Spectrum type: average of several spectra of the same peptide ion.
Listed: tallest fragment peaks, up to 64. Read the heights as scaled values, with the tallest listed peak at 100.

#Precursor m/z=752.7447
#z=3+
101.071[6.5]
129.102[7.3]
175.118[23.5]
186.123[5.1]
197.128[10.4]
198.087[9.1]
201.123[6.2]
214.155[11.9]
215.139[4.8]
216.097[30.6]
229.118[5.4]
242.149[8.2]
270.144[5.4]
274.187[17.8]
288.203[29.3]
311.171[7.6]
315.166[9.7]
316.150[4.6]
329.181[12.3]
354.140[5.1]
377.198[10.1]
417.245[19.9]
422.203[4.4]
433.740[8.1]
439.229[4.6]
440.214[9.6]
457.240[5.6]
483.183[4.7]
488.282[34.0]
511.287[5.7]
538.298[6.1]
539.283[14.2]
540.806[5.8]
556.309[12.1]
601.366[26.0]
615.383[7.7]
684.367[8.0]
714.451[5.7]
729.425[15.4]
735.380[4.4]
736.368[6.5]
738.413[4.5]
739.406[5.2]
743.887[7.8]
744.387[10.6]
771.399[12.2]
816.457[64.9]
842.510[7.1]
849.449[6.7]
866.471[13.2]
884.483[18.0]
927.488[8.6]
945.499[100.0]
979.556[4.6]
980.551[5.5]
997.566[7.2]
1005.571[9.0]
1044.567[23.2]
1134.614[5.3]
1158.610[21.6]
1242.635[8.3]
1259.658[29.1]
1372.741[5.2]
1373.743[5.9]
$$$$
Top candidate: QLSQVQSLITNVESQLAEIR, almost certain, 99%
Elemental formula: C96H166N28O34
Calculated mass: 2255.2121 Da
Share of listed intensity explained: 81%
Residues the ladder does not order: Q1-L2
Fragment annotation: a1 (101.071); y1 (175.118); int IT-H2O (197.128); int SQ-H2O (198.087); int LS (201.123); a2 (214.155); int IT (215.139); int SQ (216.097); int VE (229.118); b2 (242.149); y2 (288.203); b3-H2O (311.171); int SQV (315.166); int VES (316.150); b3 (329.181); y3 (417.245); b4-H2O (439.229); b4-NH3 (440.214); b4 (457.240); y4 (488.282); b5-H2O (538.298); b5-NH3 (539.283); b5 (556.309); y5 (601.366); b6 (684.367); y6 (729.425); b7 (771.399); y7 (816.457); b8-H2O (866.471); b8 (884.483); y8-H2O (927.488); y8 (945.499); b9-H2O (979.556); b9-H2O isotope (980.551); b9 (997.566); y9 (1044.567); y10 (1158.610); y11-NH3 (1242.635); y11 (1259.658); y12 (1372.741); y12 isotope (1373.743)

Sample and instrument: In terms of species, the sample is from Homo sapiens. Method used for fragmentation: HCD.